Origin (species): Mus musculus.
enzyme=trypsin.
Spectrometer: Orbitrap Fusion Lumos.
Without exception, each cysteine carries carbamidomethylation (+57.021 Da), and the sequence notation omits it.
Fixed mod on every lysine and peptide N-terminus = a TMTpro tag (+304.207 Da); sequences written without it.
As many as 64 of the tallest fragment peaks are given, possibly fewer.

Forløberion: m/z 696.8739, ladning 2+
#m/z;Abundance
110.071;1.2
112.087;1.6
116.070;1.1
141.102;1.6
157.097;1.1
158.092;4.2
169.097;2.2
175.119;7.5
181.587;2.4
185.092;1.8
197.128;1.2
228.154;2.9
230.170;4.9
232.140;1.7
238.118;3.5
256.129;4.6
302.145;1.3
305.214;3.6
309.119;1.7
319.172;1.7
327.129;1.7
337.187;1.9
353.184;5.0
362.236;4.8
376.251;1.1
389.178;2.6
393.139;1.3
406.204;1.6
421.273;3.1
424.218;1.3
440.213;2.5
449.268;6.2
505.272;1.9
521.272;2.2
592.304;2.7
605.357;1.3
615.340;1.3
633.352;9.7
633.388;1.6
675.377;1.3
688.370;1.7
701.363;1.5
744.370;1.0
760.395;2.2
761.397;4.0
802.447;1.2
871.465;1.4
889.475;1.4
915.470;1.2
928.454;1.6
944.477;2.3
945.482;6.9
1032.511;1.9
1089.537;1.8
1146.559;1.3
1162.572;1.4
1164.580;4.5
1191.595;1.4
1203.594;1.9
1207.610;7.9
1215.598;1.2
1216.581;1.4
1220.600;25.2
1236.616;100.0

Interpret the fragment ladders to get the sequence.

Given a precursor m/z of 696.8739 and a charge of 2+, the neutral mass equals 1391.733 Da.

y series, reading in from the C-terminus, initial value water plus a proton (19.018):
y1 175.119: +156.101 = R
y2 232.140: +57.021 = G
y3 319.172: +87.032 = S
y4 406.204: +87.032 = S
y5 505.272: +99.068 = V
y6 592.304: +87.032 = S
y8 760.395: +168.091 = a gap consistent with A + P
y10 944.477: +184.082 = a gap consistent with P + S
Going from the last y ion to the whole peptide (MH+): 448.26 = a gap consistent with G + S, after taking off the terminal +304.21

b series (read from the N-terminus; start 1.007, a proton):
b1 362.236: +361.229 = G with the terminal +304.21
b2 449.268: +87.032 = S
b4 633.352: +184.084 = a gap consistent with P + S

Partial sequence: GS<gap 184.084><gap 168.091>SVSSGR.

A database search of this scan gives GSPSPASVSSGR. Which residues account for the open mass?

PS accounts for the 184.084 gap (calc. 184.085).
PA accounts for the 168.091 gap (calc. 168.090).
Calculated mass 1391.733 Da; observed 1391.733 Da.

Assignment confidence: near certain
Ions assigned:
112.087	imm R-NH3
158.092	y1-NH3
175.119	y1
232.140	y2
238.118	internal SPA-H2O
256.129	internal SPA
302.145	y3-NH3
305.214	cleaved tag
319.172	y3
353.184	internal PSPA
362.236	b1
389.178	y4-NH3
406.204	y4
421.273	a2
424.218	y9 2+
440.213	internal PSPAS
449.268	b2
505.272	y5
592.304	y6
605.357	a4
615.340	b4-H2O
633.352	b4
760.395	y8
944.477	y10